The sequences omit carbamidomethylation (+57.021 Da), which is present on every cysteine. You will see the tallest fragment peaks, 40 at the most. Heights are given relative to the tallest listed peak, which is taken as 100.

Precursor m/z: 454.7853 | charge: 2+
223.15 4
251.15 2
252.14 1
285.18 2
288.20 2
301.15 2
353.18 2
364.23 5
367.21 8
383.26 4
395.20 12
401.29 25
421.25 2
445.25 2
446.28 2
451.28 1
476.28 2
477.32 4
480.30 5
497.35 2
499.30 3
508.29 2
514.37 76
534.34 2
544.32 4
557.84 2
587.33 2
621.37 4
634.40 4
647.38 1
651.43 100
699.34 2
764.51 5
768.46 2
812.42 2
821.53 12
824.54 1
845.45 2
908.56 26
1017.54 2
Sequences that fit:
#1 SGIHIILR (99%)
Chemical formula: C41H73N13O10
Precursor error: -4.7 ppm
Precursor neutral mass: 907.556 Da
Termini: one end was not made by the enzyme
Stretches of unproven order: L7-R8
Annotation: y5 at 651.43 | y4 at 514.37 | prec at 908.56 | y3 at 401.29 | y7 at 821.53 | b4 at 395.20 | a4 at 367.21 | internal-IHI at 364.23 | y6 at 764.51 | internal-IH-CO at 223.15 | y5-NH3 at 634.40 | b6 at 621.37 | internal-IHII at 477.32 | y4-NH3 at 497.35 | internal-IH at 251.15 | b5 at 508.29 | y2 at 288.20 | internal-GIHI at 421.25

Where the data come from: The sample comes from Mus musculus. Conditions of this sample: treatment: proximity-dependent biotinylation of Lima1 interactors; extract: anti-biotin antibody enrichment of biotinylated peptides. Digestion protease: trypsin. Spectra from timsTOF Pro. Charge deconvolution was applied to those fragments whose charge was readable.